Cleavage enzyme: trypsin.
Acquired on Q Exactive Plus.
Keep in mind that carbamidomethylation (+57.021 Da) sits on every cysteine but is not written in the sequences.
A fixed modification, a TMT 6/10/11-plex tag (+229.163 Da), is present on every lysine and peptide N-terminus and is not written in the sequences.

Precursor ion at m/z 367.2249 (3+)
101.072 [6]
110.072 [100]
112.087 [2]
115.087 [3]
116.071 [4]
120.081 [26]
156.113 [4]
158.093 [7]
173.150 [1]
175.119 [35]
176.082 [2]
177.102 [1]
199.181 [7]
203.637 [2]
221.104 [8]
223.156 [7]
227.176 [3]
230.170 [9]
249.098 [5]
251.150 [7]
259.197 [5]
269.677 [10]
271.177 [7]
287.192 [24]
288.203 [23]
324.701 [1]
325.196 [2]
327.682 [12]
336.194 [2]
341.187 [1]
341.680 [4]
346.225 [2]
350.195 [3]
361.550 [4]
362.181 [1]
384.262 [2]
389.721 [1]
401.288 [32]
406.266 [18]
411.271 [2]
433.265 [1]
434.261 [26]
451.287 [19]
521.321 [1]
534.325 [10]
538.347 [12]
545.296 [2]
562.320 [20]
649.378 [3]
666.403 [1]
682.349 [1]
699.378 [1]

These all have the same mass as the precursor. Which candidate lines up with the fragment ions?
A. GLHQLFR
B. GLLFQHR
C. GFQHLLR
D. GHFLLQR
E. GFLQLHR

C. Matched b and y ions stand at 2 for A, 2 for B, 11 for C, 2 for D and 4 for E.

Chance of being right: 0.99
Peak identities:
H immonium 110.07
y1 175.12
y3 401.29
b2 434.26
F immonium 120.08
b1 287.19
y2 288.20
b3 562.32
a2 406.27
y4 538.35
a3 534.33
y4++ 269.68
cleaved tag 230.17
int(LL-CO) 199.18
y2-NH3 271.18
int(HL) 251.15
int(HL-CO) 223.16
y1-NH3 158.09
Q immonium 101.07
a1 259.20
b4-NH3++ 341.68
parent-NH3+++ 361.55
int(LL) 227.18
b4++ 350.20
y5-NH3 649.38
R-NH3 immonium 112.09
y3-NH3 384.26
y5-NH3++ 325.20
b3-NH3 545.30
y4-NH3 521.32
y5 666.40
b4 699.38
b4-NH3 682.35
b4-H2O++ 341.19